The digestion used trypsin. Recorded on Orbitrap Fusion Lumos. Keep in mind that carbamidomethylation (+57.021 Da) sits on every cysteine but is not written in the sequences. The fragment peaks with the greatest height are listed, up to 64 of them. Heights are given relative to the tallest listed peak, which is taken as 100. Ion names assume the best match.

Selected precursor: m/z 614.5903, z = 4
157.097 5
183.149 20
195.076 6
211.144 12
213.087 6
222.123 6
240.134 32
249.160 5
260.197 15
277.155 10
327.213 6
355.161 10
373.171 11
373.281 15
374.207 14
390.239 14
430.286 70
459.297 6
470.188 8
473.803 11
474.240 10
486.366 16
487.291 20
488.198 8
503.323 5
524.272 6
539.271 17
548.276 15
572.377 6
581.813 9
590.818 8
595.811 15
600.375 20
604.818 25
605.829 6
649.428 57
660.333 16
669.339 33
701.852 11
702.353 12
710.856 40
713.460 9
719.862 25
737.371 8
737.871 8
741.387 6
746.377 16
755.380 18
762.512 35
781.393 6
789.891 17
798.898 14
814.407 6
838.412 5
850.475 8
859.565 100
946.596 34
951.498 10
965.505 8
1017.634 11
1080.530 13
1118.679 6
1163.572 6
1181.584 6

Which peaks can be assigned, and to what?
ion	m/z
y2	260.20
y3	373.28
y4	486.37
y5	649.43
y6	762.51
y7	859.57
y7++	430.29
y8	946.60
y8++	473.80
y9	1017.63
y10	1118.68
b3	373.17
b4	488.20
b7	814.41
b10++	548.28
b11++	604.82
b12++	669.34
b13++	719.86
b14++	755.38
b15++	798.90
b2-H2O	240.13
b3-H2O	355.16
b4-H2O	470.19
b10-H2O++	539.27
b11-H2O++	595.81
b12-H2O++	660.33
b13-H2O++	710.86
b14-H2O++	746.38
b15-H2O++	789.89
b16-H2O++	838.41
internal-PL-CO	183.15
internal-PL	211.14
internal-LY-CO	249.16
internal-LY	277.16
internal-GIR	327.21
internal-PLY	374.21
internal-LYL	390.24
internal-PLYL	487.29
internal-LYLL	503.32
internal-PPSLE	524.27
internal-PLYLL	600.38
internal-PLYLLL	713.46

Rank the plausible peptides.
EKDN[Deamidated]GIRPPSLETASPLYLLLK [very high]

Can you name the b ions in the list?
b3, b4, b7, b10, b11, b12, b13, b14 and b15.

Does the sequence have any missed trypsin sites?
missed=1; after K2.